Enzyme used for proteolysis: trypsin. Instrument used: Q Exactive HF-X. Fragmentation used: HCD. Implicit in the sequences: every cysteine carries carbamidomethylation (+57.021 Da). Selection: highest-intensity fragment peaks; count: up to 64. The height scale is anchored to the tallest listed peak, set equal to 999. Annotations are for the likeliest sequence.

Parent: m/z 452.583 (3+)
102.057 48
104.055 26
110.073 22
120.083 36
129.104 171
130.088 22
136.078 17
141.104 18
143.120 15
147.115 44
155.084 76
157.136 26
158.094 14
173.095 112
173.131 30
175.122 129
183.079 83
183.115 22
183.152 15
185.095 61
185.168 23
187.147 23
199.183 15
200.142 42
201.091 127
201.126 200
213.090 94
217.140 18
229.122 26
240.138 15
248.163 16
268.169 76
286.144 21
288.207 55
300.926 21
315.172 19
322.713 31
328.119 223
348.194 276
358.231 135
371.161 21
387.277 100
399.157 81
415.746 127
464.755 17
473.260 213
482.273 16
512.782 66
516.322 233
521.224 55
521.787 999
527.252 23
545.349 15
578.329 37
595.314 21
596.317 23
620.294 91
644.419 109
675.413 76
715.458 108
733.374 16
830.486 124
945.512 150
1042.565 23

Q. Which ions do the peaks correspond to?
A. a1 102.06, y1-NH3 158.09, a2 173.10, y1 175.12, b2-H2O 183.08, internal-PD-CO 185.10, internal-AK 200.14, b2 201.09, internal-EV-CO 201.13, internal-PD 213.09, internal-EV 229.12, y2 288.21, internal-DAK 315.17, y5^2 322.71, internal-PDD 328.12, y9^3 348.19, y6^2 358.23, y3 387.28, internal-PDDA 399.16, y7^2 415.75, y8^2 473.26, y9-H2O^2 512.78, y4 516.32, y9^2 521.79, internal-PDDAK 527.25, y10^2 578.33, y5 644.42, y6 715.46, y7 830.49, y8 945.51, y9 1042.57

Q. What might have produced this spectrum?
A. EAIPDDAKEVLR
Assignment confidence: 99%